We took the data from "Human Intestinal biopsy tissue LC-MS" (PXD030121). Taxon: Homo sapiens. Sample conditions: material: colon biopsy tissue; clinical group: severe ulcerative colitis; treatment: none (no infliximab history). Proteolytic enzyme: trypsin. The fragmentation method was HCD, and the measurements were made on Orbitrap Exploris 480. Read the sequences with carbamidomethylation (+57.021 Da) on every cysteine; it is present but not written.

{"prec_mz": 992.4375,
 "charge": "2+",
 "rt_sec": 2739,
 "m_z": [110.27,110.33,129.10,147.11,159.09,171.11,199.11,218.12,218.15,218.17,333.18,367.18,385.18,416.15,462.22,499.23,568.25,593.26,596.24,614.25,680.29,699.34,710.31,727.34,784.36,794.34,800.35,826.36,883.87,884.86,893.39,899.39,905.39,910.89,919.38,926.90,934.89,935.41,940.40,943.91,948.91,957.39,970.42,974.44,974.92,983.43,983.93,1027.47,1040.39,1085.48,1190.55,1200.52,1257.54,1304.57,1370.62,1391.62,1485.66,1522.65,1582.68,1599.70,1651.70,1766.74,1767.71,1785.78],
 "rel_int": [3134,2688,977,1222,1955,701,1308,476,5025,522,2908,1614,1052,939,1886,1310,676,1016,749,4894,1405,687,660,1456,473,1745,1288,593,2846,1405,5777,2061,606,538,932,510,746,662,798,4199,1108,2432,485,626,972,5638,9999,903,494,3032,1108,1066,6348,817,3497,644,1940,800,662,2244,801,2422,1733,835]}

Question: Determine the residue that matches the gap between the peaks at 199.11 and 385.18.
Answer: The step is 186.07; tryptophan (W) has residue mass 186.08 and matches it.

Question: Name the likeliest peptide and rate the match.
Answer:
- PTWNDLGDKYNSMEDAK: 0.99

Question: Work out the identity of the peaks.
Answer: prec-NH3++ = 983.93; y11 = 1257.54; y15++ = 893.39; prec-H2O++ = 983.43; y2 = 218.15; b5 = 614.25; y16++ = 943.91; y12 = 1370.62; y9 = 1085.48; y3 = 333.18; b15++ = 883.87; y8 = 957.39; b15 = 1766.74; y14 = 1599.70; b8 = 899.39; immonium W = 159.09; y13 = 1485.66; y4 = 462.22; y7 = 794.34; b3-H2O = 367.18; b6 = 727.34; y6 = 680.29; y15-NH3++ = 884.86; b4 = 499.23; b2 = 199.11; y14++ = 800.35; y1 = 147.11; b10 = 1190.55; y10 = 1200.52; b3 = 385.18; y5 = 593.26; y1-H2O = 129.10; int WND = 416.15; b16++ = 919.38; b9 = 1027.47; y15 = 1785.78; b11 = 1304.57; b14 = 1651.70; b13 = 1522.65; b5-H2O = 596.24; y16-H2O++ = 934.89; a2 = 171.11; a6 = 699.34; y16-NH3++ = 935.41; y14-NH3 = 1582.68; b6-NH3 = 710.31; b12 = 1391.62; b14++ = 826.36; b16-NH3++ = 910.89; b7 = 784.36

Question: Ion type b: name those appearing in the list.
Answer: b2, b3, b4, b5, b6, b7, b8, b9, b10, b11, b12, b13, b14, b15 and b16.